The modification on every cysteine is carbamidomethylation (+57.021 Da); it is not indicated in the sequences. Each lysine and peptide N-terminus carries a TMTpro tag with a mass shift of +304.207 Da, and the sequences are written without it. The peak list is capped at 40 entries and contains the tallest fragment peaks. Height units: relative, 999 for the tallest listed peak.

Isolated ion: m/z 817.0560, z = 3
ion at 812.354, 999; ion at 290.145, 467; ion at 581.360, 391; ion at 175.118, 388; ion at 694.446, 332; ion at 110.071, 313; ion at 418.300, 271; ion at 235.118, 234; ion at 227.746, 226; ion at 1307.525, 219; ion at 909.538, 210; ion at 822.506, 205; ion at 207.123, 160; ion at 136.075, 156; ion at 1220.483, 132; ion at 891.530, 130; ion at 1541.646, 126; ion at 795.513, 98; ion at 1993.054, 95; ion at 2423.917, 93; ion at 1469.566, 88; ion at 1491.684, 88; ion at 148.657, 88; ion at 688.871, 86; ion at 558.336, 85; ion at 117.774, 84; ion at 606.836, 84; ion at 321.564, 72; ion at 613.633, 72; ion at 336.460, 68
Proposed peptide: LYLQSPHSYEDPYFDDR - 99%
Modifications: only the fixed ones | Theoretical neutral mass: 2448.1558 Da | Mass error: -3.9 ppm | Explained intensity: 73% | Backbone bonds with an ion: 8 of 16 | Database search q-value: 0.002 | Species: Homo sapiens
Fragment ions:
m/z 812.35: y6
m/z 290.15: y2
m/z 581.36: b2
m/z 175.12: y1
m/z 694.45: b3
m/z 110.07: imm H
m/z 418.30: b1
m/z 235.12: internal-PH
m/z 909.54: b5
m/z 822.51: b4
m/z 207.12: internal-PH-CO
m/z 136.08: imm Y
m/z 891.53: b5-H2O
m/z 688.87: b9-NH3²⁺
m/z 606.84: b8-H2O²⁺

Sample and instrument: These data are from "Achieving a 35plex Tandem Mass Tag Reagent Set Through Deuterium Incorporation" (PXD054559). The sample derives from Homo sapiens. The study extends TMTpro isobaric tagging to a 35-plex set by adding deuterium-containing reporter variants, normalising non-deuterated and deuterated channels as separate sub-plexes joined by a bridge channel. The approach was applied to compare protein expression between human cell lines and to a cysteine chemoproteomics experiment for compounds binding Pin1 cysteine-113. Recorded for this sample: material: cells. Digestion protease: trypsin. Frag. method: HCD.